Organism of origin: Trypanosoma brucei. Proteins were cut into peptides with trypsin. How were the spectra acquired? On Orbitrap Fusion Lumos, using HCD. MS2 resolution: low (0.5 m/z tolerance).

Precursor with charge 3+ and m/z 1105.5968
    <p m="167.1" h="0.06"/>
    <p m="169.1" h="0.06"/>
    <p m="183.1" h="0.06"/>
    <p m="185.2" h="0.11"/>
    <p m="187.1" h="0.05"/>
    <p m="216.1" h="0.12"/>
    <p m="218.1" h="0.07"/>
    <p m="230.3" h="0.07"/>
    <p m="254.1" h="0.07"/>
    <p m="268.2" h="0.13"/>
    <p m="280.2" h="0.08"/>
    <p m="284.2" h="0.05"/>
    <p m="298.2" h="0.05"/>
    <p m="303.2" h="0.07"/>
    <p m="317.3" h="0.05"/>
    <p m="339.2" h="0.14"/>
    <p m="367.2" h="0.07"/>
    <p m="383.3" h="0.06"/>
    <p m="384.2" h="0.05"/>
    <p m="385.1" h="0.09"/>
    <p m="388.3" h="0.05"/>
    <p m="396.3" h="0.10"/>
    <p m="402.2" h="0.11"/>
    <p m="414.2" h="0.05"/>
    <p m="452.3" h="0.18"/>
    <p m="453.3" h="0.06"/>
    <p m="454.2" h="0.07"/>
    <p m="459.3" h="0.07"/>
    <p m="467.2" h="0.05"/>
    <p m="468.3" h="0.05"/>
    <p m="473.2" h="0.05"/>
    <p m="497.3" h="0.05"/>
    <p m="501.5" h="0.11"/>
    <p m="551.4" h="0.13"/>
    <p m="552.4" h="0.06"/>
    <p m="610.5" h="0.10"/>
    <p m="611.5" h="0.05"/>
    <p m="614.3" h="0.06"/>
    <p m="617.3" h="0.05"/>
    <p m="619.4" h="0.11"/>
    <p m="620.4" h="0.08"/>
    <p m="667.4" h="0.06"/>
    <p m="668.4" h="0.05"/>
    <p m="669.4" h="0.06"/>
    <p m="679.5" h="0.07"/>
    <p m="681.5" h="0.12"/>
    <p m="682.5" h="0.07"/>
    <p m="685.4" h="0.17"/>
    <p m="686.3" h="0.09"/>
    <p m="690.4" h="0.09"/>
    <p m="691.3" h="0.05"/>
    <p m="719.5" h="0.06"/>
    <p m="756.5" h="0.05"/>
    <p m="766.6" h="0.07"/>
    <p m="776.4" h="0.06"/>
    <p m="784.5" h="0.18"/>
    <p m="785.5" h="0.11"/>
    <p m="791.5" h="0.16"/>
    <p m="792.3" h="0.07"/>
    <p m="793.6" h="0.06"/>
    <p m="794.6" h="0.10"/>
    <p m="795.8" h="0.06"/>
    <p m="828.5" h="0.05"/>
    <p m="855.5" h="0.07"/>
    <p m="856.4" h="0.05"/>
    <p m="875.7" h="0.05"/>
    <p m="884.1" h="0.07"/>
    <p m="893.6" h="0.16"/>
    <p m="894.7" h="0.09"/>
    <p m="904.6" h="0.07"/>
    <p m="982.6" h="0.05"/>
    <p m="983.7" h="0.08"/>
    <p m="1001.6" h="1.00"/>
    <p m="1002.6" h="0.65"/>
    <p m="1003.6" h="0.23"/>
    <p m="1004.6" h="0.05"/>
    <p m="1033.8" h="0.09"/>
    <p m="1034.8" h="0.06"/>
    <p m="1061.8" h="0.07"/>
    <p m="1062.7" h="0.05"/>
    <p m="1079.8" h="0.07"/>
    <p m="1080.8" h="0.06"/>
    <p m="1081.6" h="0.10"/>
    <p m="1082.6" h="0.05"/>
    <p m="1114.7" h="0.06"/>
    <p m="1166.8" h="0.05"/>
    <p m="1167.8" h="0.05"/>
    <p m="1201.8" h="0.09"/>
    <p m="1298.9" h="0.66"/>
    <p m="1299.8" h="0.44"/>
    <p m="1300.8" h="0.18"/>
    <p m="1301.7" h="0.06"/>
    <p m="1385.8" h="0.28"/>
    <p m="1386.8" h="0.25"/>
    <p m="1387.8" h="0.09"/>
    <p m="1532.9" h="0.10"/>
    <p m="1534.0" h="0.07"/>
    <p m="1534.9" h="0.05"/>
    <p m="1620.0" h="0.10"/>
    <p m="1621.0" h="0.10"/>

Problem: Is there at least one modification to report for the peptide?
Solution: Yes. Modification(s): carbamidomethylation on C28.

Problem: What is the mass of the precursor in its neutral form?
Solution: 3313.769 Da, from (m/z − 1.00728) × 3.

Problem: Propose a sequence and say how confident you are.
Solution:
  LTKPAVAIVSVSQGESQSFSPSIPLTAC[Carbamidomethyl]AAVAK - 99%

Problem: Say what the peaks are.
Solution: 218.1 = y2, 230.3 = y5++, 317.3 = y3, 388.3 = y4, 396.3 = y8++, 459.3 = y5, 501.5 = y10++, 610.5 = b6, 619.4 = y6, 681.5 = b7, 682.5 = b7 isotope, 690.4 = y7, 691.3 = y7 isotope, 766.6 = a8, 784.5 = b16++, 791.5 = y8, 792.3 = y8 isotope, 794.6 = b8, 795.8 = b8 isotope, 875.7 = b9-H2O, 893.6 = b9, 894.7 = b9 isotope, 904.6 = y9, 982.6 = y19++, 983.7 = y10-H2O, 1001.6 = y10, 1002.6 = y10 isotope, 1061.8 = b11-H2O, 1062.7 = b11-H2O isotope, 1079.8 = b11, 1080.8 = b11 isotope, 1114.7 = y11, 1166.8 = b12, 1201.8 = y12, 1298.9 = y13, 1299.8 = y13 isotope, 1385.8 = y14, 1386.8 = y14 isotope, 1532.9 = y15, 1534.0 = y15 isotope, 1620.0 = y16, 1621.0 = y16 isotope

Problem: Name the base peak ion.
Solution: That peak, m/z 1001.6, is y10: the last 10 residues (PLTACAAVAK), charge 1+.

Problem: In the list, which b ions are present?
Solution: b6, b7, b8, b9, b11, b12 and b16.

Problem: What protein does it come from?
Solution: Aldehyde dehydrogenase domain-containing protein (Tb08.6H23.40, Q57U66), residues 345 to 377.